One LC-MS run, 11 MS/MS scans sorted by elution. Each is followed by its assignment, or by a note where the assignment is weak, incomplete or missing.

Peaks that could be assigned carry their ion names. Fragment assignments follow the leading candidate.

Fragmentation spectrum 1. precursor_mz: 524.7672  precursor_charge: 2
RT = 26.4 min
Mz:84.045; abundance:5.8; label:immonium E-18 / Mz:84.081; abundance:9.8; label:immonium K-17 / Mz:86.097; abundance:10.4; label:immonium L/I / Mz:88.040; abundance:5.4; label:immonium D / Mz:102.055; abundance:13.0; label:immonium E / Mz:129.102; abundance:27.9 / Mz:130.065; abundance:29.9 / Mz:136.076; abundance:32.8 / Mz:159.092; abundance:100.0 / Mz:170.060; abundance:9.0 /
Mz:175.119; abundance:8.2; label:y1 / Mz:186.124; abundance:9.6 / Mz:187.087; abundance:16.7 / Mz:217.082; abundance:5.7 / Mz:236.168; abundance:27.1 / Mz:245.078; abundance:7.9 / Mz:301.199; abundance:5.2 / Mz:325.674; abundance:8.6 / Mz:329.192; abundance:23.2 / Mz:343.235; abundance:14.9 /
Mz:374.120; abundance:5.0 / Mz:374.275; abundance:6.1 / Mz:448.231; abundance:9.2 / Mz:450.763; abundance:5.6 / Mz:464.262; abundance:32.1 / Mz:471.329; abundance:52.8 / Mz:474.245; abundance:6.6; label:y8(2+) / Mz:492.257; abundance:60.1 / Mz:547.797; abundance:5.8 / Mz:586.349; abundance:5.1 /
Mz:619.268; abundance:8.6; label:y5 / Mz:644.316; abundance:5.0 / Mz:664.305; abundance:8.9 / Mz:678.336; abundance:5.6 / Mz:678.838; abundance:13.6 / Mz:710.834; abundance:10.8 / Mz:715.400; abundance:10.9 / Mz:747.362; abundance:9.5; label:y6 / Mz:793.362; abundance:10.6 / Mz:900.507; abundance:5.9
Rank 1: TSIKEEADR (medium)

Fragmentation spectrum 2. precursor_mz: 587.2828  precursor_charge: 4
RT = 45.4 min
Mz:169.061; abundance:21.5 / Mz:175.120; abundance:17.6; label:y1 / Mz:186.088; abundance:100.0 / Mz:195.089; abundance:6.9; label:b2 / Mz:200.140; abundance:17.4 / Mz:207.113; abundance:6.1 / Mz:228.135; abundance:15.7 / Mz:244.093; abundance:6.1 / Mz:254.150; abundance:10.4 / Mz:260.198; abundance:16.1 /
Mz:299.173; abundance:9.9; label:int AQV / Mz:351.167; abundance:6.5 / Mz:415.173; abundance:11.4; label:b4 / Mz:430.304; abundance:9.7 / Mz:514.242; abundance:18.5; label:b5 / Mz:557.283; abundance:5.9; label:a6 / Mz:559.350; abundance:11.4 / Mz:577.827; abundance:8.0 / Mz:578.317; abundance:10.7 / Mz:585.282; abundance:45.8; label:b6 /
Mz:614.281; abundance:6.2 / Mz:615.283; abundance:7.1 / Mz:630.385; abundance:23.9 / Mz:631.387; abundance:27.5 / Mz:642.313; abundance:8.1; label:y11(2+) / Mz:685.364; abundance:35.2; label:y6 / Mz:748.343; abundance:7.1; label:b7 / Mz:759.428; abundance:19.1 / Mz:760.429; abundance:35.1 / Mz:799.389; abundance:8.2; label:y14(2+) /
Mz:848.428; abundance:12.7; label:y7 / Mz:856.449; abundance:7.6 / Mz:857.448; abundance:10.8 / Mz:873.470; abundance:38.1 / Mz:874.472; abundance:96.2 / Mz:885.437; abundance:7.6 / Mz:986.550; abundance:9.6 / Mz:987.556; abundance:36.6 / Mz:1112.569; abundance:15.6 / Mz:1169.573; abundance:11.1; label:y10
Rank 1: HGGYVAYSNLNPSHYPAQVDR via the M+1 peak (high)
Elemental formula: C104H149N31O32
Calculated mass: 2344.0985 Da
Intensity explained: 25%
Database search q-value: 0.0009
Stretches of unproven order: H1-G2, G3-Y4, S8-L10, P12-H14, P16-D20

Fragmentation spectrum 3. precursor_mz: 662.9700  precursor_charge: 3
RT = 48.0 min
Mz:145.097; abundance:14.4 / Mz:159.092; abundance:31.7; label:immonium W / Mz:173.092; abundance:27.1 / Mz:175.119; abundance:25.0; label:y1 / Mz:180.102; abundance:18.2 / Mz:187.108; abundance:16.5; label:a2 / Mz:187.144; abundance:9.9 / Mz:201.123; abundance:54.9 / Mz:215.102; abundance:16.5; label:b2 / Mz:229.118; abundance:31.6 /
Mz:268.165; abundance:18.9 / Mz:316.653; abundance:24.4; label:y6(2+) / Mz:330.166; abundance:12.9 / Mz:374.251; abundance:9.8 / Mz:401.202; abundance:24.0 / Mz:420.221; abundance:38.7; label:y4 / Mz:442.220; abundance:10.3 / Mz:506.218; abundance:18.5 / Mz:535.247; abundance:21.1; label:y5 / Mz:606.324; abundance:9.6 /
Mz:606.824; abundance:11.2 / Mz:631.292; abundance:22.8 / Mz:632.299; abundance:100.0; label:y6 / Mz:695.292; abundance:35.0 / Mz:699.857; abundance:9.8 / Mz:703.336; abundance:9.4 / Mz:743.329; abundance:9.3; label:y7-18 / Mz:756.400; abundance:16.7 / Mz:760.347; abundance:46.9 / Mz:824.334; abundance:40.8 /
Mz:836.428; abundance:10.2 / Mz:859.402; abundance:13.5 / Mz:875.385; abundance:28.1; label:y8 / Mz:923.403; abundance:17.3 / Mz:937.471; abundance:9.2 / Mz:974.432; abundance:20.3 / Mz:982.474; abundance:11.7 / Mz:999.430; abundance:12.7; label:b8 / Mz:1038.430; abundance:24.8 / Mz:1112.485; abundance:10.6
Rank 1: VDWVSHC[Propionamide]TINEPDGSTR (very low)

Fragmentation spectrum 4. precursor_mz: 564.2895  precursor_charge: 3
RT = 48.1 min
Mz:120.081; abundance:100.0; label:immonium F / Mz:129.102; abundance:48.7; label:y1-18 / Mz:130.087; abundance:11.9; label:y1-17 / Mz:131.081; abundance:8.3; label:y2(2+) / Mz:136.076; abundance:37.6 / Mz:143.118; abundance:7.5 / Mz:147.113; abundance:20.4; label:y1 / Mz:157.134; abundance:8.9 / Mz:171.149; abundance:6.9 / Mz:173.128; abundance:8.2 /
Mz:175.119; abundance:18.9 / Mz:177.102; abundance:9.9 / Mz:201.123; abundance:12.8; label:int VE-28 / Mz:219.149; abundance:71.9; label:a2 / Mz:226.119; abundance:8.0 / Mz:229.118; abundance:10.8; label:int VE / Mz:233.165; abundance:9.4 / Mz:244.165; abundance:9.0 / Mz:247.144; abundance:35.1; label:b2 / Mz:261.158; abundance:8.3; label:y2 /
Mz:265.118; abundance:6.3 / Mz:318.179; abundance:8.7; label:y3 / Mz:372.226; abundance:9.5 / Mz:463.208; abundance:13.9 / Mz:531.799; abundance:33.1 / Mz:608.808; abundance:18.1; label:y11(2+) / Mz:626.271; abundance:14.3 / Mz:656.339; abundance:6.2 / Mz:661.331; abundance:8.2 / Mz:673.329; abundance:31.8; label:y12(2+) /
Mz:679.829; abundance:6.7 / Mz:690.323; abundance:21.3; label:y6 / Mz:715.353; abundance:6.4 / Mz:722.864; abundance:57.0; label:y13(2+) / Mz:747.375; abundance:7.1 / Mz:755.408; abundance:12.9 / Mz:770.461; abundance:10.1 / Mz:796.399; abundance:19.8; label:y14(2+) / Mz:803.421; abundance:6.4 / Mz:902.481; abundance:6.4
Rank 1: VFVEAALRDPTC[Propionamide]GNK (medium)

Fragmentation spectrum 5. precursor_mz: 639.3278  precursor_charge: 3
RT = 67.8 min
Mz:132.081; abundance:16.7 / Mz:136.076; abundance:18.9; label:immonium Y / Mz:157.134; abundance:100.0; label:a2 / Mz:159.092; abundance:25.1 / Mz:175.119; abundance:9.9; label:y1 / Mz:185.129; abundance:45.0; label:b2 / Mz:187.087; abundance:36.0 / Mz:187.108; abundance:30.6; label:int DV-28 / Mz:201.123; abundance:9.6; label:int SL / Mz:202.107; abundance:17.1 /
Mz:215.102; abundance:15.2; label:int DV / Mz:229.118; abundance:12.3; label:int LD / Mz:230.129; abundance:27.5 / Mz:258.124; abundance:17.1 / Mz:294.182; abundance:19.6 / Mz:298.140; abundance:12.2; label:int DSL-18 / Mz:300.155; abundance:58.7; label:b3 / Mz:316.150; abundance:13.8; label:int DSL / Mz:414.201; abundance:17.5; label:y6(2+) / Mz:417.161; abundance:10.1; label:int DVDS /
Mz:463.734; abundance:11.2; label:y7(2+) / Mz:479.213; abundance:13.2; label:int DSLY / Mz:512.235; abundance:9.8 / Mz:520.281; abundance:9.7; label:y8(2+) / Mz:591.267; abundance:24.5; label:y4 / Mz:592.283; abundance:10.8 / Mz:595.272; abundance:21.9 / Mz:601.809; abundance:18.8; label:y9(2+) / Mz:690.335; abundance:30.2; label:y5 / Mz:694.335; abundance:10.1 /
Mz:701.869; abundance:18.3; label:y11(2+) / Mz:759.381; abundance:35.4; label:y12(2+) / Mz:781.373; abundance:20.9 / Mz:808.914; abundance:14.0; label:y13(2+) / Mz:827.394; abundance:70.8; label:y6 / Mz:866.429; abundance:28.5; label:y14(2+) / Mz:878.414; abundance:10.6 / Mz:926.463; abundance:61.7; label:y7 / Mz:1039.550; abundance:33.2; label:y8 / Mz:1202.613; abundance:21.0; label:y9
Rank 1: ALDVDSLYIVHVQC[Propionamide]NR (medium)

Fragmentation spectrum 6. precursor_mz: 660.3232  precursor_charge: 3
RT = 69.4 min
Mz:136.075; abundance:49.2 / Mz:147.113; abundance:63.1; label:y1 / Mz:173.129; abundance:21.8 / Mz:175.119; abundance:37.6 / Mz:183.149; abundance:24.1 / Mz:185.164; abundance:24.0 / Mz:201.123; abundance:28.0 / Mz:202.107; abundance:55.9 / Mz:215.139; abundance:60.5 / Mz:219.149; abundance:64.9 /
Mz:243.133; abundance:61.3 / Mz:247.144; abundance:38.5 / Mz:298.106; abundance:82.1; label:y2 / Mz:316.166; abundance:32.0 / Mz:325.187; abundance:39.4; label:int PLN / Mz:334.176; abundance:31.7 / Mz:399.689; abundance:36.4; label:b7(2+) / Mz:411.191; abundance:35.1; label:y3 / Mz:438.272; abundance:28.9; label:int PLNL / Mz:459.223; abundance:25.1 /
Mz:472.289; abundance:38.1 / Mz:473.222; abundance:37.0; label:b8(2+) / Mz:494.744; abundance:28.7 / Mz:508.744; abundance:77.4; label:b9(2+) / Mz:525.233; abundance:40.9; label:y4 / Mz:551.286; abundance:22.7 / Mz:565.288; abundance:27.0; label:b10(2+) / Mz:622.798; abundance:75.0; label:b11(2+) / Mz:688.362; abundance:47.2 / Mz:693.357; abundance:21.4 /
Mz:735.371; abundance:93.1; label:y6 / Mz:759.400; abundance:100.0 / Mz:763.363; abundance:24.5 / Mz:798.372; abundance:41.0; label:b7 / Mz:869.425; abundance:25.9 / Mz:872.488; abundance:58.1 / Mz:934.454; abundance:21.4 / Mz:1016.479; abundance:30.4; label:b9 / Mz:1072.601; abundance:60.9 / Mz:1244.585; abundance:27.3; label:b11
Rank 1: KDREPGDFALDPLNLC[Trioxidation]K (fairly high)
Elemental formula: C84H135N23O30S
Calculated mass: 1977.9466 Da
Intensity explained: 42%
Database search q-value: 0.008
Stretches of unproven order: K1-D7, P12-L13

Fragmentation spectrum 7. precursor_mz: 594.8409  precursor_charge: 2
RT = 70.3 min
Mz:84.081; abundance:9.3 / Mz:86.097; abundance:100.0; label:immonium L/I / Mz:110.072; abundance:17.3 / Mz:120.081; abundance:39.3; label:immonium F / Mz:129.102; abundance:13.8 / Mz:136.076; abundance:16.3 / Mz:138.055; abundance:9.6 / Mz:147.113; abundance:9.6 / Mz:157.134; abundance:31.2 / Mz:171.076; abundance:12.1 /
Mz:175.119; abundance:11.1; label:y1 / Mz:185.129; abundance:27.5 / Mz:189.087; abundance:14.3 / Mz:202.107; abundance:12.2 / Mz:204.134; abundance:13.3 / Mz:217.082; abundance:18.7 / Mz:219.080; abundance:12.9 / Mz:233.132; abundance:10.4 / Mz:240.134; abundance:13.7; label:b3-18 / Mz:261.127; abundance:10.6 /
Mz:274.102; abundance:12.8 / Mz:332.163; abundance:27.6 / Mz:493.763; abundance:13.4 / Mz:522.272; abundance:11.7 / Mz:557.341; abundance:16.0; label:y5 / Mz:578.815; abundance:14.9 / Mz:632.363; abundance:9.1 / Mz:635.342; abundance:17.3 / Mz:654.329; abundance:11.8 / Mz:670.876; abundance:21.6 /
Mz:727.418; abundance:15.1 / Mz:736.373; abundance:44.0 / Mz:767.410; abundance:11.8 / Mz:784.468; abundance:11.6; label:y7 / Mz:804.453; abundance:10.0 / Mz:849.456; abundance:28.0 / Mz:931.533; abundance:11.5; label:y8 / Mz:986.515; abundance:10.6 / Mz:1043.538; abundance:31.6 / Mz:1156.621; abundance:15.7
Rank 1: ASVFNLTALPR (medium)

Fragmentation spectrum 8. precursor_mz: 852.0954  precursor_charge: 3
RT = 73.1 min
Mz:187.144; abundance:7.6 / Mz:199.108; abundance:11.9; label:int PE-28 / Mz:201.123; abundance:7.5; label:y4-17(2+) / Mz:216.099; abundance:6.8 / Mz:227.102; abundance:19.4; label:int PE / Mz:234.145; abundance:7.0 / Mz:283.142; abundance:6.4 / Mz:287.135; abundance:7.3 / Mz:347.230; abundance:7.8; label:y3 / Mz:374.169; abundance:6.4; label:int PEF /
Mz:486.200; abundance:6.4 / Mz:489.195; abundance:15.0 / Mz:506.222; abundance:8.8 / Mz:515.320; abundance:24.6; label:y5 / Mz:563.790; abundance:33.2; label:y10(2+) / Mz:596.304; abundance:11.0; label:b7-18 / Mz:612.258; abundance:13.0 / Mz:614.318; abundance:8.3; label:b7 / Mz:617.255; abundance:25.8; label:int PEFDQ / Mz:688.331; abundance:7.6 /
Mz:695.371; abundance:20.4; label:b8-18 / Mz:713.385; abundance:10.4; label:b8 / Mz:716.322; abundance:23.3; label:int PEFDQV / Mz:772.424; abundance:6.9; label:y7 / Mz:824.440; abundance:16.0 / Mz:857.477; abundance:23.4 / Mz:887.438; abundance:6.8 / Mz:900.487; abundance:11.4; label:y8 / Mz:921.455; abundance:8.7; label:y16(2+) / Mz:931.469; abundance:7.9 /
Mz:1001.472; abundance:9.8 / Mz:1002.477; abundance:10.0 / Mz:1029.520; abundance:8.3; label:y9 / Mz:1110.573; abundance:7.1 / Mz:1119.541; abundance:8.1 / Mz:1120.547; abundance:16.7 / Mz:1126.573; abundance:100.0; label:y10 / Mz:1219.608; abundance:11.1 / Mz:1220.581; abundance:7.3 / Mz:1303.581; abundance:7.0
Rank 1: GLVDGATVPEFDQVPEQEQPATVK (fairly high)
Elemental formula: C112H176N28O40
Calculated mass: 2553.2599 Da
Intensity explained: 61%
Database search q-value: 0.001
Stretches of unproven order: G1-T7, P9-V14, E18-Q19, P20-A21, T22-K24

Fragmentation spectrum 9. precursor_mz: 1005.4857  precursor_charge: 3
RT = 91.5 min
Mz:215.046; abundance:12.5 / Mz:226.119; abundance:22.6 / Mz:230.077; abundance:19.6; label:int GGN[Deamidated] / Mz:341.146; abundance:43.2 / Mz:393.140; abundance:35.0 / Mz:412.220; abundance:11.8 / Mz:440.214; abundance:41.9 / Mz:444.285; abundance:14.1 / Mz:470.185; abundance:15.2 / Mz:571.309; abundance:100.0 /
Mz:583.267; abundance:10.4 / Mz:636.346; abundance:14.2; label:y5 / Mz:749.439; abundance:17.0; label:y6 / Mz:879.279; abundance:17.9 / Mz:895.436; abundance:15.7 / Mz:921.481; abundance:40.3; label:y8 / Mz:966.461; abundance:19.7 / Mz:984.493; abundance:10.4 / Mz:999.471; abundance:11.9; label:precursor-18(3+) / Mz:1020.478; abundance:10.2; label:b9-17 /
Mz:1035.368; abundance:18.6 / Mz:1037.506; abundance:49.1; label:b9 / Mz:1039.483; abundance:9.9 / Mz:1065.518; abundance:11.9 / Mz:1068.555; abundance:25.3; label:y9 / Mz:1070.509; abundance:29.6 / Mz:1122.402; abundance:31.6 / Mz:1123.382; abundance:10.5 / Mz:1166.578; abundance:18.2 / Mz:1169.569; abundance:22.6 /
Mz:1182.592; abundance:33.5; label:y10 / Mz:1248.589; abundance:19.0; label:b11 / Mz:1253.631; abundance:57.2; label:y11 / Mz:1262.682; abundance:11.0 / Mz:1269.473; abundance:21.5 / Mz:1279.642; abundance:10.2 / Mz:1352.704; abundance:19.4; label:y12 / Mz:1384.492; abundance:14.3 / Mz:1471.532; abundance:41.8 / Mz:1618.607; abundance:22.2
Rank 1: KGTFLDNFNPNGGN[Deamidated]GGAVANFGDLTFNVR (low) / KGTFLDNFNPN[Deamidated]GGNGGAVANFGDLTFNVR (very low)
Too few site-determining ions to place the modification firmly.

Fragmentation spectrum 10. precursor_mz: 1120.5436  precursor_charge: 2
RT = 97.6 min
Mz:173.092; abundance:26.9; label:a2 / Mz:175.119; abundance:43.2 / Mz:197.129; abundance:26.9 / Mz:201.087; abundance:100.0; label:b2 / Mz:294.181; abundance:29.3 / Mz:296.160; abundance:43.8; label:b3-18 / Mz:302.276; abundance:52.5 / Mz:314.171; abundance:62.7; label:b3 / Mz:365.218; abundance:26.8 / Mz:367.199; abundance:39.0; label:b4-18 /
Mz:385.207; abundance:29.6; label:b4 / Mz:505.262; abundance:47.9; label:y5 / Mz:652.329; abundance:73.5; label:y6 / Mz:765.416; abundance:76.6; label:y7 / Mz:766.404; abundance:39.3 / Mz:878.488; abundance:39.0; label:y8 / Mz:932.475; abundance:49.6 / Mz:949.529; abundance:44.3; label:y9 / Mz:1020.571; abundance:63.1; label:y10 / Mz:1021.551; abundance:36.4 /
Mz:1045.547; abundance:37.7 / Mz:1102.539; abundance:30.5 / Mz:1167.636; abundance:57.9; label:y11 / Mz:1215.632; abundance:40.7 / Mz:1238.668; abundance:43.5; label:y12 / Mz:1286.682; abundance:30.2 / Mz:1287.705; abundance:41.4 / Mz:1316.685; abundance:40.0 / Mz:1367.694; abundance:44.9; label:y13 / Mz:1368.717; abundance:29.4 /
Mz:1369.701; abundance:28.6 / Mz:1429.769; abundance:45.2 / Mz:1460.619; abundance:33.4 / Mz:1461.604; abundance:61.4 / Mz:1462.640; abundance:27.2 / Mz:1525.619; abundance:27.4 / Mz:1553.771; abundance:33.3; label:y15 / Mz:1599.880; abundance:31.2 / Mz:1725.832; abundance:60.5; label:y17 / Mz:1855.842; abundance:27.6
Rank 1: EALAEGDGEEAFAAILFTEAGK via the M+1 peak (high)
Elemental formula: C99H151N23O36
Calculated mass: 2238.0692 Da
Intensity explained: 51%
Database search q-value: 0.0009
Stretches of unproven order: E1-A2, G6-D7, G8-E9, T18-K22

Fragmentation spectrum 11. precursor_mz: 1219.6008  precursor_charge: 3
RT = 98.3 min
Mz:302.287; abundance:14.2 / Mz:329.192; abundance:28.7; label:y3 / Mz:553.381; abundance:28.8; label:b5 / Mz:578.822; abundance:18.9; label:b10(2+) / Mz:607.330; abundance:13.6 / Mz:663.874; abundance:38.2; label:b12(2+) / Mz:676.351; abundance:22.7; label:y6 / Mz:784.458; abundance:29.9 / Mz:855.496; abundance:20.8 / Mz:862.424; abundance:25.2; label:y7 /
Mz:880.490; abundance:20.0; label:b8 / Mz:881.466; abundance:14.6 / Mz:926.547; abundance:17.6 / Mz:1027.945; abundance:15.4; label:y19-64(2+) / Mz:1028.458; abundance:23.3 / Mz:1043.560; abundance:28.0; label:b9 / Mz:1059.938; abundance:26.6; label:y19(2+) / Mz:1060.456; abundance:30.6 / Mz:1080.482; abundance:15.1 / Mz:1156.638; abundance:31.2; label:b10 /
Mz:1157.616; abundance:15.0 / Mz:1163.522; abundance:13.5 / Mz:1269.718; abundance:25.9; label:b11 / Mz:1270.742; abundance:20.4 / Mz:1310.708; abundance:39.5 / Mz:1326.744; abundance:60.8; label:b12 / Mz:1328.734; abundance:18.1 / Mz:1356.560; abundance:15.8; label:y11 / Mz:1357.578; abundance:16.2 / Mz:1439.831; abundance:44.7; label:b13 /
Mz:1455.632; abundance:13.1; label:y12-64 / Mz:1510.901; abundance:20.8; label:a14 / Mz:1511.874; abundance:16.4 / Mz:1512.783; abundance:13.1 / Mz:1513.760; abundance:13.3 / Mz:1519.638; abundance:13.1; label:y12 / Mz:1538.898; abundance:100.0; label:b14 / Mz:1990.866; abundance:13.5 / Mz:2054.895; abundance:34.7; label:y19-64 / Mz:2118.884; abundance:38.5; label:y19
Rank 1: RILGIPDDYLLGIVPASDTGAYEM[Dioxidation]AMWSM[Oxidation]LGPR (very low) / RILGIPDDYLLGIVPASDTGAYEMAM[Dioxidation]WSM[Oxidation]LGPR (very low)
Too few site-determining ions to place the modification firmly.

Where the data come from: Sample species: Ectocarpus siliculosus. The study surveys histone post-translational modifications in the brown alga Ectocarpus by mass spectrometry of gel-purified histones. It combines this census with ChIP-seq and RNA-seq of sporophyte and gametophyte generations to relate histone marks to generation-biased gene expression. The deposited runs are identification runs. The sample: strain: Ec32; material: histones from isolated nuclei; extract: acid-extracted histones, SDS-PAGE gel band, protease digest. The sample was digested using trypsin. Run on Q Exactive HF-X, fragmented with HCD.